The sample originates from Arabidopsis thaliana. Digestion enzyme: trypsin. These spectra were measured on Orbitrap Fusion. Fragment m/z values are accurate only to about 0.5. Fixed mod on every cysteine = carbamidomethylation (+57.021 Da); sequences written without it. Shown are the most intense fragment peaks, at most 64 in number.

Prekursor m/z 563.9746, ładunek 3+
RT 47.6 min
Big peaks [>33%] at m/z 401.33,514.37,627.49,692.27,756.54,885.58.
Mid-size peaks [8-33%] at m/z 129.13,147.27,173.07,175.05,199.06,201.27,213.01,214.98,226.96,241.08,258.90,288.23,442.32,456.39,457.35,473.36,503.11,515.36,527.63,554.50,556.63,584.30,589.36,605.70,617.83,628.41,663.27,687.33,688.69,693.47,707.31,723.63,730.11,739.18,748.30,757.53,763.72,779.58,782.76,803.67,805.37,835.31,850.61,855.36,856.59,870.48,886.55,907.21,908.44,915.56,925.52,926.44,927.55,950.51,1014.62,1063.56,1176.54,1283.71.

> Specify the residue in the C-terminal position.
R = arginine.

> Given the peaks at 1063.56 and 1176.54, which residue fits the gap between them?
Subtraction gives 112.98, which matches the residue mass of leucine or isoleucine (L/I) (113.08).

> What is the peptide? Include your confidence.
ITKDM(ox)AEEELIILR (99%)

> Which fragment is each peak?
175.05 -> y1 | 201.27 -> y3++ | 288.23 -> y2 | 401.33 -> y3 | 514.37 -> y4 | 515.36 -> y4 13C | 627.49 -> y5 | 628.41 -> y5 13C | 756.54 -> y6 | 757.53 -> y6 13C | 805.37 -> b7 | 885.58 -> y7 | 886.55 -> y7 13C | 1014.62 -> y8 | 1063.56 -> b9 | 1176.54 -> b10

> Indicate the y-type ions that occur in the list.
y1, y2, y3, y4, y5, y6, y7 and y8.

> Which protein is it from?
Small ribosomal subunit protein uS13c (RPS13, P42732), residues 89 to 102; number of other genes with the same peptide: 1.

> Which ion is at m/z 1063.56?
Identity of m/z 1063.56: b9 - the first 9 residues (ITKDMAEEE), charge 1+.